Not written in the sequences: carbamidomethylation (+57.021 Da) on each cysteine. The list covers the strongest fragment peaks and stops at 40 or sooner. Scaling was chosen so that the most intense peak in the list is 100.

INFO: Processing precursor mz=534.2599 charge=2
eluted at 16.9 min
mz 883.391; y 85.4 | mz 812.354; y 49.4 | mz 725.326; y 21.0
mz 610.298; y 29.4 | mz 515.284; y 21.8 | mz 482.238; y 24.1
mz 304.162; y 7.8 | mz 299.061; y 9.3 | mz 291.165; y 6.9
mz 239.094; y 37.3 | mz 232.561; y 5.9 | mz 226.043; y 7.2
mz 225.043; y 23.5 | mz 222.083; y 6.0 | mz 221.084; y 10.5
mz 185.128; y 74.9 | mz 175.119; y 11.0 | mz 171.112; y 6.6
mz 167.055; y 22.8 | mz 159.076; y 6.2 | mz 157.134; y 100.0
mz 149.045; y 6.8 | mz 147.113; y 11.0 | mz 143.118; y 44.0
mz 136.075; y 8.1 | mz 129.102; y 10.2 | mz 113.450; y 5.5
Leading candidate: ALASDQGSYR (0.99)
Formula: C44H70N14O17 | Mass error: +0.9 ppm | Explained intensity: 63% | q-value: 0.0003 | Measured neutral mass: 1066.505 Da | Order not fixed by the main ion series: A1-L2, G7-Y9
Matched peaks:
mz 883.391; y 85.4; annotation y8 | mz 812.354; y 49.4; annotation y7 | mz 725.326; y 21.0; annotation y6
mz 610.298; y 29.4; annotation y5 | mz 515.284; y 21.8; annotation unknown | mz 482.238; y 24.1; annotation y4
mz 304.162; y 7.8; annotation unknown | mz 299.061; y 9.3; annotation unknown | mz 291.165; y 6.9; annotation unknown
mz 239.094; y 37.3; annotation unknown | mz 232.561; y 5.9; annotation unknown | mz 226.043; y 7.2; annotation unknown
mz 225.043; y 23.5; annotation unknown | mz 222.083; y 6.0; annotation unknown | mz 221.084; y 10.5; annotation unknown
mz 185.128; y 74.9; annotation b2 | mz 175.119; y 11.0; annotation y1 | mz 171.112; y 6.6; annotation unknown
mz 167.055; y 22.8; annotation unknown | mz 159.076; y 6.2; annotation internal AS | mz 157.134; y 100.0; annotation a2
mz 149.045; y 6.8; annotation unknown | mz 147.113; y 11.0; annotation unknown | mz 143.118; y 44.0; annotation unknown
mz 136.075; y 8.1; annotation imm(Y) | mz 129.102; y 10.2; annotation unknown | mz 113.450; y 5.5; annotation unknown

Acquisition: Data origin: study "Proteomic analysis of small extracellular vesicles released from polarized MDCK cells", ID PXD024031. Source organism: Canis lupus familiaris. Sample conditions: strain: MDCK; material: small extracellular vesicles (100,000 g pellet) from conditioned medium; medium: culture medium without fetal bovine serum. Proteins were subjected to digestion with trypsin. MS instrument: Q Exactive.